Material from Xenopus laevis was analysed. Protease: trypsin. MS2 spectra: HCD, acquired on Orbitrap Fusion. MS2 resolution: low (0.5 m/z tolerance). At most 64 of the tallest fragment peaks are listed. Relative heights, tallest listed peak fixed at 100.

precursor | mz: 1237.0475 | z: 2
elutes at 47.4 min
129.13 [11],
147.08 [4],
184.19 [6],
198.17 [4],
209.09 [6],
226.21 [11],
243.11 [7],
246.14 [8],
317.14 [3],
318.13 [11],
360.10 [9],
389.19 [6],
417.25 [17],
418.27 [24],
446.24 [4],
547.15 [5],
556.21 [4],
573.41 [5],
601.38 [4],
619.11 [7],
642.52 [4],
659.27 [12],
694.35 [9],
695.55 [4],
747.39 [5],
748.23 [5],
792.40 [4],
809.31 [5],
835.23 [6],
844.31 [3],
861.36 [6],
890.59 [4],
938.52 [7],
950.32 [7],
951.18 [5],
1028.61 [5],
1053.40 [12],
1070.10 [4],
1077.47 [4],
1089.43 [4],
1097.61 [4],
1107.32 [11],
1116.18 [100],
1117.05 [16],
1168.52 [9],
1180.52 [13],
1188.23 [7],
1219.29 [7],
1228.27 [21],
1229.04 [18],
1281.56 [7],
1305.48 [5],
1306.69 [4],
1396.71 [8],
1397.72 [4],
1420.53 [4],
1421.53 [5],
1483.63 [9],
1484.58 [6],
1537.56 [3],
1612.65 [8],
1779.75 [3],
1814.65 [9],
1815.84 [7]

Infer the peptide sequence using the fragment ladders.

With m/z 1237.0475 and charge 2+, the precursor has a neutral mass of 2472.080 Da.

Take water plus a proton (19.018) as the start and read the y series from the C-terminus:
y1 147.08: +128.06 = K/Q
y2 246.14: +99.06 = V
y3 317.14: +71.00 = A
y4 418.27: +101.13 = T
y5 547.15: +128.88 = E
y6 694.35: +147.20 = F
y7 809.31: +114.96 = D
y8 938.52: +129.21 = E
y9 1053.40: +114.88 = D
y10 1168.52: +115.12 = D
y11 1281.56: +113.04 = L/I
y12 1396.71: +115.15 = D
y13 1483.63: +86.92 = S
y14 1612.65: +129.02 = E
y16 1814.65: +202.00 = a gap, perhaps A + M, or C + V, or D + S, or T + T
What is left from the last y ion to MH+: 658.44 = a gap, not read here

b series (read from the N-terminus; start 1.007, a proton):
b2 243.11: +242.10 = a gap, perhaps E + L/I, or K/Q + N
b? 659.27: +416.16 = a gap, not read here
b? 861.36: +202.09 = a gap, perhaps A + M, or C + V, or D + S, or T + T
b? 1077.47: +216.11 = a gap, perhaps C + L/I, or D + T, or E + S
b? 1305.48: +228.01 = a gap, perhaps D + L/I, or E + V, or M + P, or N + N
b? 1420.53: +115.05 = D
b? 1779.75: +359.22 = a gap, not read here

Combined: (242.10 Da)(416.16 Da)(202.09 Da)ESDLDDEDFETAV(K/Q). These steps give only the mass of each gap. Mass does not tell L from I, so L stands for either.

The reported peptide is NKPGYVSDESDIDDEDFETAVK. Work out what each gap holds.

242.10 = NK (calculated 242.138)
416.16 = PGYV (calculated 416.206)
202.09 = SD (calculated 202.059)
Whole peptide: calculated 2472.082 Da, measured 2472.080.

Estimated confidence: confident
Explained peaks: 129.13 is y1-H2O; 147.08 is y1; 226.21 is b2-NH3; 243.11 is b2; 246.14 is y2; 317.14 is y3; 418.27 is y4; 547.15 is y5; 659.27 is b6; 694.35 is y6; 695.55 is y6 M+1; 792.40 is y7-NH3; 809.31 is y7; 844.31 is b8-NH3; 861.36 is b8; 938.52 is y8; 1053.40 is y9; 1077.47 is b10; 1116.18 is y20++; 1168.52 is y10; 1180.52 is y21++; 1228.27 is precursor-H2O++; 1281.56 is y11; 1305.48 is b12; 1396.71 is y12; 1397.72 is y12 M+1; 1420.53 is b13; 1483.63 is y13; 1484.58 is y13 M+1; 1612.65 is y14; 1779.75 is b16; 1814.65 is y16; 1815.84 is y16 M+1